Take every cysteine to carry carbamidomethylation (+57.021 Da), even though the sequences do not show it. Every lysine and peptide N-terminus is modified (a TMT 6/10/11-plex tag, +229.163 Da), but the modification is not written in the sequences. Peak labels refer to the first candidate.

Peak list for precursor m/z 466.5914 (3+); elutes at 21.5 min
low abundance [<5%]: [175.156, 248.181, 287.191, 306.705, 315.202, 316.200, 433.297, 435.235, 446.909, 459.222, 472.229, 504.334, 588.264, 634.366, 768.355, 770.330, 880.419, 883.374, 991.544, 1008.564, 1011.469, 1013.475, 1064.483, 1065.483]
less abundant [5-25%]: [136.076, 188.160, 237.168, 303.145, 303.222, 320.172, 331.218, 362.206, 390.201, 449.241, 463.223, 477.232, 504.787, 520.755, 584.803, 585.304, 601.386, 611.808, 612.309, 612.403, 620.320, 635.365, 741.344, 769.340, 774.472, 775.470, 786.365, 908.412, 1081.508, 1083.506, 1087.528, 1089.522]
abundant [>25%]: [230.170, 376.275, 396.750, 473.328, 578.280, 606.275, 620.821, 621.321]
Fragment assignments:
mz,ion
376.275,y1 +K
473.328,y2 +P
237.168,y2 2+
396.750,y4 2+ +YR
1008.564,y6 +SE
504.787,y6 2+
390.201,b1 +C
477.232,b2 +S
606.275,b3 +E
769.340,b4 +Y
463.223,b5 2+ +R
612.403,y3-NH3
306.705,y3-NH3 2+
775.470,y4-NH3
991.544,y6-NH3
459.222,b2-H2O
588.264,b3-H2O
908.412,b5-NH3
362.206,a1
449.241,a2
578.280,a3
741.344,a4
320.172,int YR
136.076,immonium Y
230.170,whole tag
Possible identities:
#1 CSEYRPK 99%
Mods: only the fixed ones
Mass error: -1.1 ppm
Matched intensity: 57%
Backbone bonds with an ion: 6 of 6
Residues whose order the peaks leave open: none

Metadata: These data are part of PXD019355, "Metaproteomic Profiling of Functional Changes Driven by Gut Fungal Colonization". Sample organism: Mus musculus. Recorded for this sample: material: jejunal tissue. The proteins underwent trypsin digestion. Instrument = Orbitrap Fusion Lumos; fragmentation = HCD.